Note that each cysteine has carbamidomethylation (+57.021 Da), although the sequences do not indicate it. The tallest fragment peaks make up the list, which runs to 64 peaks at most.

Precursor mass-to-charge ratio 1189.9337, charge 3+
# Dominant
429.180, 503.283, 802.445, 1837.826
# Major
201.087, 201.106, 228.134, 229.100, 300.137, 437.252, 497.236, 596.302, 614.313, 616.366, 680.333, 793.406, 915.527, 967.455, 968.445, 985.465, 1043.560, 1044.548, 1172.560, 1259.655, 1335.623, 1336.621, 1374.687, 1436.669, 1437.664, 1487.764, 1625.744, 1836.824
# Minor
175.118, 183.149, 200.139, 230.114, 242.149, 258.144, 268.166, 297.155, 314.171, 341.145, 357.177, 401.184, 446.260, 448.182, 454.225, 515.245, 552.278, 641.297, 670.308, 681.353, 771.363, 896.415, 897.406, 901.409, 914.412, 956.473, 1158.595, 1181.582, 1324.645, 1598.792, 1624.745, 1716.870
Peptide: EGSLQVGNEAPVTGSSPLGATQLDTDGALWLGGLEK
Estimated confidence: 90%
PTMs: none
Molecular formula: C154H247N41O56
Monoisotopic mass: 3566.7740 Da
Share of listed intensity explained: 43%
Cleavages seen: 15 of 35
Protein: Agrin (AGRN, A0A6J2FEU5)
Matched peaks:
- LGG internal, 228.134
- GAT internal, 230.114
- LGA internal, 242.149
- y2-H2O, 258.144
- APV internal, 268.166
- QLD internal, 357.177
- y4, 446.260
- b5-H2O, 497.236
- y5, 503.283
- b5, 515.245
- b6-H2O, 596.302
- b6, 614.313
- y6, 616.366
- y7, 802.445
- b9-H2O, 896.415
- b9-NH3, 897.406
- b9, 914.412
- y8, 915.527
- b10-H2O, 967.455
- b10-NH3, 968.445
- b10, 985.465
- y11, 1158.595
- b12, 1181.582
- y12, 1259.655
- y13, 1374.687
- y14, 1487.764
- y15-NH3, 1598.792
- y16, 1716.870

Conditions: The material is from Zalophus californianus. Sample conditions: material: cerebrospinal fluid; setting: stranded animals in rehabilitation, collected post-mortem. The proteins had been digested by trypsin. The measurements were made on Orbitrap Fusion Lumos.